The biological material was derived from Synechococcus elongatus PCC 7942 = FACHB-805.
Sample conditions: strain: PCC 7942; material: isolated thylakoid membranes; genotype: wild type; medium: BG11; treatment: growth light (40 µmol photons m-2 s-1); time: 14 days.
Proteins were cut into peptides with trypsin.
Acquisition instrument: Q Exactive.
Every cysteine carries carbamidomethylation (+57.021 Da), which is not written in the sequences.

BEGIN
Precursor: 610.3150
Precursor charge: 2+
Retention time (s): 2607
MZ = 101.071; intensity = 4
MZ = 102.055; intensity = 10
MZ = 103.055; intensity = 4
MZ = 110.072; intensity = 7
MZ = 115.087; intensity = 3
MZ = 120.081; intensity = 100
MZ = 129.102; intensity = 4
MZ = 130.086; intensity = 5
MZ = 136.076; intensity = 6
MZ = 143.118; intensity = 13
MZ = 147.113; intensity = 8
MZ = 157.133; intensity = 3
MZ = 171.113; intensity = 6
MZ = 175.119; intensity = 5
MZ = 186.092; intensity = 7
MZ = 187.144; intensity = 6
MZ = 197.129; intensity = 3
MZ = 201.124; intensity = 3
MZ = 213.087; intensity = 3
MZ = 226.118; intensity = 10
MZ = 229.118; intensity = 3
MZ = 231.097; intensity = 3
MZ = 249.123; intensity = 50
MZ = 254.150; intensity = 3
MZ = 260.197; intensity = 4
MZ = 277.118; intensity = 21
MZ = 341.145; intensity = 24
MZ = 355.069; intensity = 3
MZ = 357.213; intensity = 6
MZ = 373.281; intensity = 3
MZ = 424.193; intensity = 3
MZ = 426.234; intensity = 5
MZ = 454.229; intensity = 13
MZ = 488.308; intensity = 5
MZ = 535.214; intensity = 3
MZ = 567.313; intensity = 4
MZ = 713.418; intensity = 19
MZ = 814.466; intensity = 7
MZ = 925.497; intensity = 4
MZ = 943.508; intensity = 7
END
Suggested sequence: FEETPQDIIK (99%)
Calculated mass: 1218.6132 Da; Precursor mass error: +1.8 ppm; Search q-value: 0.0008; Protein: Circadian clock oscillator protein KaiC (kaiC, Q79PF4)
Peak assignments: y1 147.113 | y2 260.197 | y3 373.281 | y4 488.308 | y6 713.418 | y6++ 357.213 | y7 814.466 | y8 943.508 | b2 277.118 | y1-H2O 129.102 | y1-NH3 130.086 | y8-H2O 925.497 | a2 249.123 | int(DI-CO) 201.124 | int(ET-H2O) 213.087 | int(PQ) 226.118 | int(DI) 229.118 | int(ET) 231.097 | int(PQD) 341.145 | int(PQDI) 454.229 | int(PQDII) 567.313 | imm Q 101.071 | imm E 102.055 | imm F 120.081